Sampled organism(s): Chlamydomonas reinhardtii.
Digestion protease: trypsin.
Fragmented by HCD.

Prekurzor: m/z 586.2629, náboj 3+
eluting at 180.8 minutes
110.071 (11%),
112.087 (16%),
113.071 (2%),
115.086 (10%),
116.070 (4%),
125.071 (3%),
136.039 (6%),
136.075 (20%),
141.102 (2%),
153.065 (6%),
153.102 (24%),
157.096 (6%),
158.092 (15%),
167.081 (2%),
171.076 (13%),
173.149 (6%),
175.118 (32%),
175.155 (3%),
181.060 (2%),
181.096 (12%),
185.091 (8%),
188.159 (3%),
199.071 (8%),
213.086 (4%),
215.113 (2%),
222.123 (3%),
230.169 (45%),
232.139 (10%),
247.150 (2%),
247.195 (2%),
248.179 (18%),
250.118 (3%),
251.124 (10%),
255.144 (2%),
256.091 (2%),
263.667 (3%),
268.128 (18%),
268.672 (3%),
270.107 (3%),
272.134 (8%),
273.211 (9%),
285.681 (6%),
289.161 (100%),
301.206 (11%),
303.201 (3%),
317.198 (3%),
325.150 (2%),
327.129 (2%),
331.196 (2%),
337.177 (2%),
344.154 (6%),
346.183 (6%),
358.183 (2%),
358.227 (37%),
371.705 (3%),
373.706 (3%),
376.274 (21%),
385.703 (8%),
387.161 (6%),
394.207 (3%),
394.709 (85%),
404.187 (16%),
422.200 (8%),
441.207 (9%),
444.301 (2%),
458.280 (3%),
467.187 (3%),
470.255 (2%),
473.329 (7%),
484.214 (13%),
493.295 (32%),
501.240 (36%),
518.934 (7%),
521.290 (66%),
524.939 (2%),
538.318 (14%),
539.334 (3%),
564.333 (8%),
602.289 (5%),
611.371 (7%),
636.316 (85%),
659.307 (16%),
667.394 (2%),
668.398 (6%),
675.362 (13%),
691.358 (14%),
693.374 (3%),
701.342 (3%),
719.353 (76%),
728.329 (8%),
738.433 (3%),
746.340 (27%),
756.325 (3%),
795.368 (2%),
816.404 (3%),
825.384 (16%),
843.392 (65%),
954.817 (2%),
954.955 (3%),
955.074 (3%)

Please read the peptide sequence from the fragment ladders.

The precursor at m/z 586.2629 with charge 3+ has a neutral mass of 1755.767 Da.

y ions in order from the C-terminus, measured from water plus a proton (19.018):
y1 175.118: +156.100 = R
y2 232.139: +57.021 = G
y3 289.161: +57.022 = G
y4 404.187: +115.026 = D
y5 501.240: +97.053 = P
y6 602.289: +101.049 = T
y7 659.307: +57.018 = G
y8 746.340: +87.033 = S
y9 843.392: +97.052 = P
Final y -> MH+: 913.38 = a gap of unknown composition

Here is the b series, read from the N-terminus and starting from a proton (1.007):
b1 301.206: +300.199 = A with the terminal +229.16
b2 358.227: +57.021 = G
b3 521.290: +163.063 = Y
b4 636.316: +115.026 = D

Between the cleavages of b 636.316 and y 843.392, by the precursor mass: 278.07 = a gap consistent with D + Y, or M + M(+15.99)

So far the sequence reads (+229.16)-AGYD(278.07 Da)PSGTPDGGR, with masses in place of the unread parts.

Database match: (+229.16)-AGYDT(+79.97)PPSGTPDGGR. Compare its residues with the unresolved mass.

278.07 Da is T(+79.97)P, whose residues add up to 278.067.
The whole peptide comes to 1755.767 Da, against 1755.767 measured.

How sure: firm, 99%
Explained peaks:
mz,ion
112.087,R-NH3 immonium
136.075,Y immonium
157.096,int. PS-CO
158.092,y1-NH3
167.081,int. PS-H2O
175.118,y1
185.091,int. PS
213.086,int. PD
215.113,y2-NH3
230.169,cleaved tag
232.139,y2
251.124,y5(2+)
270.107,int. PDG
272.134,y3-NH3
273.211,a1
289.161,y3
301.206,b1
327.129,int. PDGG
358.227,b2
387.161,y4-NH3
404.187,y4
422.200,y9(2+)
467.187,y13(3+)
484.214,y5-NH3
493.295,a3
501.240,y5
521.290,b3
602.289,y6
636.316,b4
659.307,y7
719.353,b5-H3PO4
728.329,y8-H2O
746.340,y8
816.404,b6-H3PO4
825.384,y9-H2O
843.392,y9